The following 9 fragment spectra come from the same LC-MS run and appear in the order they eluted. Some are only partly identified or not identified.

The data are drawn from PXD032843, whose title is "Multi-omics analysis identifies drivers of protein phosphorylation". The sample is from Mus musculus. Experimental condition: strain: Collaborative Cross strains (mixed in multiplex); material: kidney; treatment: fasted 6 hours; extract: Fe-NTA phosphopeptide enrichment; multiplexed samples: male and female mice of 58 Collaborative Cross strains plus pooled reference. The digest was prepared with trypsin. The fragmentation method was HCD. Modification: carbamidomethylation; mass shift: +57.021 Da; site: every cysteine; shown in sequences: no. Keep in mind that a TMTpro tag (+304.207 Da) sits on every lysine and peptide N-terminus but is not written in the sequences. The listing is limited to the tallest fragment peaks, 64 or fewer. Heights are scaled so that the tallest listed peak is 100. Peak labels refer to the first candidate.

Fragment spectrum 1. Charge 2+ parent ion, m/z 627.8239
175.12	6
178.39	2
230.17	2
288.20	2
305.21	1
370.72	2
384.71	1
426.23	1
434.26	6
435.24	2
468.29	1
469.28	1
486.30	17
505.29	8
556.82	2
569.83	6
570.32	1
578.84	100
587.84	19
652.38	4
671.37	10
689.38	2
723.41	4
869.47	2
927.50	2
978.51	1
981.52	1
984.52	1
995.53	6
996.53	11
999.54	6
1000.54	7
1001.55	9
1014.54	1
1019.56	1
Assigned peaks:
m/z 578.84: p-H3PO4^2
m/z 486.30: y4
m/z 671.37: b4-H3PO4
m/z 505.29: b2
m/z 434.26: b1
m/z 175.12: y1
m/z 652.38: y6-H3PO4
m/z 723.41: y7-H3PO4
m/z 288.20: y2
m/z 869.47: b6-H3PO4
m/z 468.29: y4-H2O
m/z 469.28: y4-NH3
m/z 305.21: cleaved tag
Peptide: EAPS[Phospho]PTLR
Certainty: 99%
Theoretical neutral mass: 1253.6342 Da
Error: -0.7 ppm
Species: Mus musculus
Precursor neutral mass: 1253.633 Da

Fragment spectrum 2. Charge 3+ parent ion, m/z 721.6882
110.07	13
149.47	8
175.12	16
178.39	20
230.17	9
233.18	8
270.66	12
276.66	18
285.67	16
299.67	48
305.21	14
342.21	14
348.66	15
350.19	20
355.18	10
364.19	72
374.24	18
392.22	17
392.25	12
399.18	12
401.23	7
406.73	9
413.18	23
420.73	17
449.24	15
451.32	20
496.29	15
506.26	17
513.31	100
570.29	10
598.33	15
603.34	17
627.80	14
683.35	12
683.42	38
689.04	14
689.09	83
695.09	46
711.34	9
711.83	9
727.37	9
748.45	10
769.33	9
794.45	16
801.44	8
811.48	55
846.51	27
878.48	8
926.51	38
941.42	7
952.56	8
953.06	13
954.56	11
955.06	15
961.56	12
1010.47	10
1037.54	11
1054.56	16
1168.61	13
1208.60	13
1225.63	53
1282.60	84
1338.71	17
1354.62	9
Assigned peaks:
m/z 513.31: y4
m/z 364.19: b4-H3PO4^2
m/z 811.48: y7
m/z 1225.63: y11
m/z 299.67: b3-H3PO4^2
m/z 683.42: y6
m/z 926.51: y8
m/z 413.18: b4^2
m/z 1338.71: y12
m/z 506.26: b7-H3PO4^2
m/z 420.73: b5-H3PO4^2
m/z 1054.56: y9
m/z 794.45: y7-NH3
m/z 175.12: y1
m/z 598.33: b3-H3PO4
m/z 348.66: b3^2
m/z 496.29: y4-NH3
m/z 449.24: b6-H3PO4^2
m/z 627.80: b9-H3PO4^2
m/z 342.21: y6^2
m/z 305.21: cleaved tag
m/z 110.07: Imm-H
m/z 1168.61: y10
m/z 1208.60: y11-NH3
m/z 392.25: b1
m/z 1037.54: y9-NH3
m/z 570.29: b8-H3PO4^2
m/z 727.37: b4-H3PO4
m/z 769.33: b11^2
Peptide: SS[Phospho]HELGNQDQGIPQLR
Certainty: 55%
Next best: S[Phospho]SHELGNQDQGIPQLR 40%
Species: Mus musculus
Precursor neutral mass: 2162.043 Da

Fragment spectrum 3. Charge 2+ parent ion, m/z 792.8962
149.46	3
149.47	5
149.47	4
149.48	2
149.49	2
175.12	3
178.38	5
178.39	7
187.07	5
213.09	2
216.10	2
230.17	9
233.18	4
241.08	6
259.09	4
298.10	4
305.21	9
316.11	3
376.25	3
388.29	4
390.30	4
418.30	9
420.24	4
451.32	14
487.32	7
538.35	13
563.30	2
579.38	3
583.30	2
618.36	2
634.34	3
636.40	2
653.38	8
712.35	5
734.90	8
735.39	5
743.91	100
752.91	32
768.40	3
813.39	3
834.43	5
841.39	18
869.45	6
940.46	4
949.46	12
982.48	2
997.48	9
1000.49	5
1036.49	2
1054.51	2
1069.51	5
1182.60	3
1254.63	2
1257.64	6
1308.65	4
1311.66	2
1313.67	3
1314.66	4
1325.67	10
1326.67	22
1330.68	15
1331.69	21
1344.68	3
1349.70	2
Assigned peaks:
m/z 743.91: p-H3PO4^2
m/z 451.32: y1
m/z 538.35: y2
m/z 949.46: b6-H3PO4
m/z 418.30: b1
m/z 305.21: cleaved tag
m/z 653.38: y3
m/z 487.32: b2-H3PO4
m/z 869.45: y5
m/z 1069.51: y7-H3PO4
m/z 1000.49: y6
m/z 834.43: b5-H3PO4
m/z 390.30: a1
m/z 768.40: y4
m/z 1036.49: b7-H3PO4
m/z 982.48: y6-H2O
m/z 618.36: b3-H3PO4
Peptide: LS[Phospho]MTDDSK
Certainty: 99%
Theoretical neutral mass: 1583.7763 Da
Error: +1.0 ppm
Species: Mus musculus
Precursor neutral mass: 1583.778 Da

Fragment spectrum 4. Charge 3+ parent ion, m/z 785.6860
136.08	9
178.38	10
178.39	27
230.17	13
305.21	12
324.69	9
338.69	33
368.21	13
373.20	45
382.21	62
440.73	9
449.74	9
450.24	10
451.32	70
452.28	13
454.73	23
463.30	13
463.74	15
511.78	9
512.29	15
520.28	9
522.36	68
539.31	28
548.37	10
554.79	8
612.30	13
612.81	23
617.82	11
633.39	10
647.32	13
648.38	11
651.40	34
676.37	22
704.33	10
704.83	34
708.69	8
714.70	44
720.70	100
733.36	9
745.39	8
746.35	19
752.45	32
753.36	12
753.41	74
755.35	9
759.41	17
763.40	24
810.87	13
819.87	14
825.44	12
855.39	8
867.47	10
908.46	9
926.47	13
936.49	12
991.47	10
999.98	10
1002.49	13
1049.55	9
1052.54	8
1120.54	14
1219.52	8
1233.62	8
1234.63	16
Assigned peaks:
m/z 451.32: y1
m/z 522.36: y2
m/z 382.21: b4^2
m/z 373.20: b4-H2O^2
m/z 651.40: y3
m/z 338.69: b3^2
m/z 752.45: y4
m/z 539.31: b2
m/z 763.40: b4
m/z 454.73: b5-H2O^2
m/z 676.37: b3
m/z 463.74: b5^2
m/z 926.47: b5
m/z 612.30: b8-H3PO4^2
m/z 452.28: b1
m/z 936.49: y6-H3PO4
m/z 305.21: cleaved tag
m/z 648.38: a3
m/z 867.47: y5
m/z 633.39: y3-H2O
m/z 136.08: Imm-Y
m/z 520.28: b6^2
m/z 908.46: b5-H2O
m/z 554.79: b7-H3PO4^2
m/z 745.39: b4-H2O
Peptide: FSHSYLS[Phospho]DS[Phospho]DTEAK
Certainty: 99%
Theoretical neutral mass: 2354.0366 Da
Error: -0.2 ppm
Species: Mus musculus
Precursor neutral mass: 2354.036 Da

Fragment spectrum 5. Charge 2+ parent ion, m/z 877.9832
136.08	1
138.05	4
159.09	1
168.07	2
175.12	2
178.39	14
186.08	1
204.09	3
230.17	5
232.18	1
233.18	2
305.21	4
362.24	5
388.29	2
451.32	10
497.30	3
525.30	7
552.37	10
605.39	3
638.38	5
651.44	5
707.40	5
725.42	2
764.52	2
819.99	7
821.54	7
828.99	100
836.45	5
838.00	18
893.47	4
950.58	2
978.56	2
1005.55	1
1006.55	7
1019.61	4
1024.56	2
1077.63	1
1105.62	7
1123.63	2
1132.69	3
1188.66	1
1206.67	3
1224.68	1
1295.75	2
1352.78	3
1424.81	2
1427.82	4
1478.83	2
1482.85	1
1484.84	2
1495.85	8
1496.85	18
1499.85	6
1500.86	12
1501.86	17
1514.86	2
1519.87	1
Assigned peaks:
m/z 828.99: p-H3PO4^2
m/z 552.37: y2
m/z 451.32: y1
m/z 525.30: b2
m/z 1105.62: b8-H3PO4
m/z 1006.55: b7-H3PO4
m/z 821.54: y5
m/z 836.45: b5-H3PO4
m/z 651.44: y3
m/z 638.38: b3
m/z 707.40: b4-H3PO4
m/z 362.24: b1
m/z 305.21: cleaved tag
m/z 893.47: b6-H3PO4
m/z 1019.61: y7-H3PO4
m/z 1206.67: b9-H3PO4
m/z 497.30: a2
m/z 1132.69: y8-H3PO4
m/z 950.58: y6
m/z 1295.75: y9-H3PO4
m/z 764.52: y4
m/z 136.08: Imm-Y
Peptide: GYLS[Phospho]EGLVTK
Certainty: 99%
Theoretical neutral mass: 1753.9512 Da
Error: +0.3 ppm
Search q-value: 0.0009
Species: Mus musculus
Precursor neutral mass: 1753.952 Da

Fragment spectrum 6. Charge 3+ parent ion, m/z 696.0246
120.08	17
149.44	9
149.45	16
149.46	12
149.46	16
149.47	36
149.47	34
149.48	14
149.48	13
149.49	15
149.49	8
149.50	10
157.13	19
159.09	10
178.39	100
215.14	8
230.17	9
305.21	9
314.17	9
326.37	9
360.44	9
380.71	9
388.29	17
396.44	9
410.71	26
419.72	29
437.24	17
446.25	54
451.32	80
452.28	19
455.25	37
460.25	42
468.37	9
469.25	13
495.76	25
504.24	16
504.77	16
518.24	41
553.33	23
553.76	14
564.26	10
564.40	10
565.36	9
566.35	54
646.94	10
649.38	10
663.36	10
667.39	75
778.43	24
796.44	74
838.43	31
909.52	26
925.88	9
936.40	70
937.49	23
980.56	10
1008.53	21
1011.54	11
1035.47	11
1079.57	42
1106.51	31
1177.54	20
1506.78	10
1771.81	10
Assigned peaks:
m/z 451.32: y1
m/z 667.39: y3
m/z 796.44: y4
m/z 936.40: b5
m/z 566.35: y2
m/z 1079.57: b8-H3PO4
m/z 1106.51: b7
m/z 838.43: b5-H3PO4
m/z 909.52: y5
m/z 778.43: y4-H2O
m/z 937.49: b6-H3PO4
m/z 553.33: b2
m/z 1008.53: b7-H3PO4
m/z 1177.54: b8
m/z 452.28: b1
m/z 120.08: Imm-F
m/z 1035.47: b6
m/z 649.38: y3-H2O
m/z 980.56: y6
m/z 305.21: cleaved tag
m/z 314.17: int(AIE)
Peptide: FTT[Phospho]SDVAAIETDK
Certainty: 50%
Next best: FTTS[Phospho]DVAAIETDK 45%
Species: Mus musculus
Precursor neutral mass: 2085.052 Da

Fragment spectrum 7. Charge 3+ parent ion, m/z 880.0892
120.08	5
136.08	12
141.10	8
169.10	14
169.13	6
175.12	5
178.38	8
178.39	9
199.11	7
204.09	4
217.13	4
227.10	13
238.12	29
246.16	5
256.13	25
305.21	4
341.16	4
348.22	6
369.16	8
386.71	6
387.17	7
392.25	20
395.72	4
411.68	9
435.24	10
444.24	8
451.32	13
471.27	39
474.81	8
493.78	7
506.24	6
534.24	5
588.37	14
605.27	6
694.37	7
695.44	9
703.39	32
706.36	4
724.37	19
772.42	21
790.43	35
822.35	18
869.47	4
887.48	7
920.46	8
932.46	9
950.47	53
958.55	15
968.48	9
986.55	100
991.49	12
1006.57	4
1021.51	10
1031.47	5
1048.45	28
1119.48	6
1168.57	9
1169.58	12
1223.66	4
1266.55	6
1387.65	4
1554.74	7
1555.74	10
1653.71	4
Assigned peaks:
m/z 986.55: b7
m/z 950.47: y10-H3PO4
m/z 471.27: y5
m/z 790.43: b5
m/z 703.39: b4
m/z 238.12: int(PAS-H2O)
m/z 1048.45: y10
m/z 256.13: int(PAS)
m/z 772.42: b5-H2O
m/z 392.25: b1
m/z 724.37: y8-H3PO4
m/z 822.35: y8
m/z 958.55: a7
m/z 588.37: b3
m/z 169.10: int(PA)
m/z 227.10: int(PE)
m/z 1169.58: y12-H3PO4 isotope
m/z 1555.74: y16-H3PO4 isotope
m/z 1021.51: y11-H3PO4
m/z 1168.57: y12-H3PO4
m/z 411.68: y8^2
m/z 141.10: int(PA-CO)
m/z 199.11: int(PE-CO)
m/z 887.48: b6
m/z 1554.74: y16-H3PO4
m/z 387.17: int(PASM)
m/z 605.27: int(PASMFA)
m/z 1119.48: y11
m/z 1266.55: y12
m/z 175.12: y1
m/z 246.16: y2
m/z 534.24: int(PASMF)
m/z 120.08: Imm-F
m/z 869.47: b6-H2O
m/z 305.21: cleaved tag
m/z 1223.66: b10-H2O
Peptide: SPVDSPVPASMFAPEPSS[Phospho]PGAAR
Certainty: 90%
Next best: SPVDSPVPASMFAPEPS[Phospho]SPGAAR 10%
Theoretical neutral mass: 2637.2471 Da
Error: -0.5 ppm
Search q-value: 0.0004
Species: Mus musculus
Precursor neutral mass: 2637.246 Da

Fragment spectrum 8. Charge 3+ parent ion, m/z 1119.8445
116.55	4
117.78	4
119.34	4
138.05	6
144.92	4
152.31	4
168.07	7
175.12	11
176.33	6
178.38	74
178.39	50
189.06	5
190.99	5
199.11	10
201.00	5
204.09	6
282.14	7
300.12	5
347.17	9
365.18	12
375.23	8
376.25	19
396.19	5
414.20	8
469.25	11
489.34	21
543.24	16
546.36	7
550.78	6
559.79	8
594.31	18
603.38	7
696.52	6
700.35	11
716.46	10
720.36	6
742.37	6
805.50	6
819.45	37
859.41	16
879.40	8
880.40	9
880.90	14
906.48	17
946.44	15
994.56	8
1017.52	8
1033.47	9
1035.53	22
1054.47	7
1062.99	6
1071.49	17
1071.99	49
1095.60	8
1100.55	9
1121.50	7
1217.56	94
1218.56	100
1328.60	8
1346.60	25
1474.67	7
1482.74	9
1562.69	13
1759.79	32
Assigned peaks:
m/z 1218.56: y11 isotope
m/z 1217.56: y11
m/z 819.45: b6
m/z 1759.79: y16
m/z 1346.60: y12
m/z 1035.53: b8
m/z 489.34: b2
m/z 376.25: b1
m/z 1071.49: y20^2
m/z 906.48: b7
m/z 859.41: y7
m/z 543.24: int(PTSQE)
m/z 946.44: y8
m/z 880.90: y16^2 isotope
m/z 175.12: y1
m/z 469.25: y3
m/z 199.11: int(TP)
m/z 1033.47: y9
m/z 880.40: y16^2
m/z 1328.60: y12-H2O
m/z 414.20: int(PTSQ)
m/z 1017.52: b8-H2O
m/z 1474.67: y13
m/z 546.36: b3
m/z 282.14: int(PPS)
Peptide: AIGSGESET[Phospho]PPSTPTSQEPSSSGGFEFFR
Certainty: 98%
Theoretical neutral mass: 3356.5047 Da
Error: +2.1 ppm
Species: Mus musculus
Precursor neutral mass: 3356.512 Da

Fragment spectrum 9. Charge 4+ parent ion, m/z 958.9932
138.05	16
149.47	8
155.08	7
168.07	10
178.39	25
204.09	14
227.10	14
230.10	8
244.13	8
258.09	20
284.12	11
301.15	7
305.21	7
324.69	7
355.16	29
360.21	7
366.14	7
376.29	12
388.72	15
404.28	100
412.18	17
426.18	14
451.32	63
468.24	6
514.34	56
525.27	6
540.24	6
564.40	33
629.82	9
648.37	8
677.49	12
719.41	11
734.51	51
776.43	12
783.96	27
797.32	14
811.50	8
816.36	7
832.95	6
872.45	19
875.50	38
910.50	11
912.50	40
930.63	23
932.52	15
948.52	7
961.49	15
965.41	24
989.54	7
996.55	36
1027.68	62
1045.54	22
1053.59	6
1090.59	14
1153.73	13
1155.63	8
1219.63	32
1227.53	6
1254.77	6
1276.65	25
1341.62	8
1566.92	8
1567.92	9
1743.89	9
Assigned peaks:
m/z 404.28: b1
m/z 451.32: y1
m/z 1027.68: y7
m/z 514.34: y7^2
m/z 734.51: y4
m/z 912.50: y15-H3PO4^2
m/z 875.50: b6
m/z 996.55: y17-H3PO4^2
m/z 564.40: y2
m/z 1219.63: b10
m/z 355.16: int(PEQ)
m/z 783.96: y13-H3PO4^2
m/z 1276.65: b11
m/z 930.63: y6
m/z 1045.54: y17^2
m/z 258.09: int(PC)
m/z 412.18: int(GPEQ)
m/z 932.52: b7
m/z 961.49: y15^2
m/z 426.18: int(PAPC)
m/z 1090.59: b9
m/z 227.10: int(PE)
m/z 1153.73: y9-H3PO4
m/z 376.29: a1
m/z 677.49: y3
m/z 776.43: b5
m/z 284.12: int(EGP)
m/z 719.41: b4
m/z 1567.92: y13-H3PO4 isotope
m/z 1743.89: b15
m/z 811.50: b6-CH4SO
m/z 230.10: int(PC-CO)
m/z 648.37: b3
m/z 1155.63: b10-CH4SO
m/z 1566.92: y13-H3PO4
m/z 989.54: b8
m/z 155.08: int(GP)
m/z 305.21: cleaved tag
m/z 1254.77: y10-H3PO4
m/z 832.95: y13^2
m/z 468.24: int(PEQL)
Peptide: VPM[Oxidation]AGVGGTEGPEQLPAPCPSQTGS[Phospho]PPVGLIK
Certainty: 95%
Theoretical neutral mass: 3831.9437 Da
Error: -0.0 ppm
Species: Mus musculus
Precursor neutral mass: 3831.944 Da